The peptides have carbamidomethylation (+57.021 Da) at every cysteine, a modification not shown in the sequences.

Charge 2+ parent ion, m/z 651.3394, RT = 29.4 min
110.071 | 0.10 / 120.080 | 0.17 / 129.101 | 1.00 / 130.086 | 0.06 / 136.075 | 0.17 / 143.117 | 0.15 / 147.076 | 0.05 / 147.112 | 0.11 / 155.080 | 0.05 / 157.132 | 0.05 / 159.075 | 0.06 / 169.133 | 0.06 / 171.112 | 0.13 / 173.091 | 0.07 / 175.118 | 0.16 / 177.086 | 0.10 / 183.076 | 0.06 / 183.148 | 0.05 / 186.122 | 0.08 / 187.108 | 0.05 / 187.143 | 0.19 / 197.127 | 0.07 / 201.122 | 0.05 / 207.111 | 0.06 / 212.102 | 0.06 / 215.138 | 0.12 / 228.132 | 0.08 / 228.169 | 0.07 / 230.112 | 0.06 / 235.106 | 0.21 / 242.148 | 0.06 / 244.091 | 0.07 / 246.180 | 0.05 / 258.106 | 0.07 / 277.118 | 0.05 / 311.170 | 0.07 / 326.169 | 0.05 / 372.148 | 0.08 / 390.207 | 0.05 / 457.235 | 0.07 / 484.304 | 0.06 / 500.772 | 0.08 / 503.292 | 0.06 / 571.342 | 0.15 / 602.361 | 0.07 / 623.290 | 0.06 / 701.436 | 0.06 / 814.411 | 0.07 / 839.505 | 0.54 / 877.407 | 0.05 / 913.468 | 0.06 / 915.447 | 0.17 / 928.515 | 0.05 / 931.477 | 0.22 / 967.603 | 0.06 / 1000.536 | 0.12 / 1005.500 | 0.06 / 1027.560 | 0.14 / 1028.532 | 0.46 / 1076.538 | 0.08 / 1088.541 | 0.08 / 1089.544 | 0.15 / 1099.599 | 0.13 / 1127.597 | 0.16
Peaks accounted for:
y1 +R	175.118
y4 +TGG	390.207
y5 +L	503.292
y6 +V	602.361
y7 +V	701.436
y9 +N[Deamidated]D	931.477
b3 +EAG	258.106
y9-H2O	913.468
y9-H2O++	457.235
b2-H2O	183.076
a2	173.091
a3	230.112
Proposed sequence: EAGLN[Deamidated]DVVLTGGR, 0.95
Monoisotopic mass: 1300.6623 Da; Mass error: +1.5 ppm; Explained intensity: 13%; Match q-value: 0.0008; Order not shown by the fragments: E1-G3, N5-D6, T10-G12

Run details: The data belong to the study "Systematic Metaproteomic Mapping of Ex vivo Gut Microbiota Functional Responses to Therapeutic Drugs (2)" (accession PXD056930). Recorded for this sample: organism: human gut metagenome; material: feces (ex vivo cultured gut microbiota). Proteolytic enzyme: trypsin. The measurements used Orbitrap Exploris 480 as the mass spectrometer and HCD for fragmentation.